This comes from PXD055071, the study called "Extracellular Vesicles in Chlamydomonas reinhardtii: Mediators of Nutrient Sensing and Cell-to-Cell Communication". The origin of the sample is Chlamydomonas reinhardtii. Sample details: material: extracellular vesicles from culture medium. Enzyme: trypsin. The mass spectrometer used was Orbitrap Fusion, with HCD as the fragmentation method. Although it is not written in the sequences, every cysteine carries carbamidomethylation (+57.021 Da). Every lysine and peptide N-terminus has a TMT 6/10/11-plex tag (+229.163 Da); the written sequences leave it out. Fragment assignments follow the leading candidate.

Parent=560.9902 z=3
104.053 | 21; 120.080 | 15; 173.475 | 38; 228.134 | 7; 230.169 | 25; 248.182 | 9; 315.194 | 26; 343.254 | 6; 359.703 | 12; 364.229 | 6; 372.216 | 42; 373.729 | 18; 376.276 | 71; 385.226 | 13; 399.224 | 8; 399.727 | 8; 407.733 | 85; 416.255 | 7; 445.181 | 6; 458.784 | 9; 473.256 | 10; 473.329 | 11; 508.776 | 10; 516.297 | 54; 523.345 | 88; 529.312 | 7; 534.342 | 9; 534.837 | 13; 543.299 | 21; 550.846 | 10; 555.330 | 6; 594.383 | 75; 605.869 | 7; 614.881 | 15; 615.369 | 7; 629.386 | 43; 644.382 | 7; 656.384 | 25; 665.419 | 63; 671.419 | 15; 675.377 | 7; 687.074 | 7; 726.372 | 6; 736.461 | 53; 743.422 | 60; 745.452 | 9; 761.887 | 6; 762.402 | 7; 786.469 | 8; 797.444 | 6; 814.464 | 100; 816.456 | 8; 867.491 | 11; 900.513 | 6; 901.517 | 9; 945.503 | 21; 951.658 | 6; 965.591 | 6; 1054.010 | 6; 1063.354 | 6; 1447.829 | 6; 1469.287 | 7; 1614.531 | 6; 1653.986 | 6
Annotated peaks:
  104.053 M immonium
  120.080 F immonium
  228.134 internal LN
  230.169 whole tag
  376.276 y1
  516.297 b4
  523.345 y2
  594.383 y3
  629.386 b5
  665.419 y4
  736.461 y5
  743.422 b6
  786.469 a7
  797.444 b7-NH3
  814.464 b7
  867.491 y6
  945.503 b8
Matches:
#1 AGSALNAMAAAFK [firm, 99%]
PTMs: only the fixed ones
Mass error: +3.2 ppm
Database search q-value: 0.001
Source protein: Aconitate hydratase, mitochondrial (CHLRE_01g042750v5, A0A2K3E7I5)
Protein positions: 812-824
Residues whose order the peaks leave open: A1-A4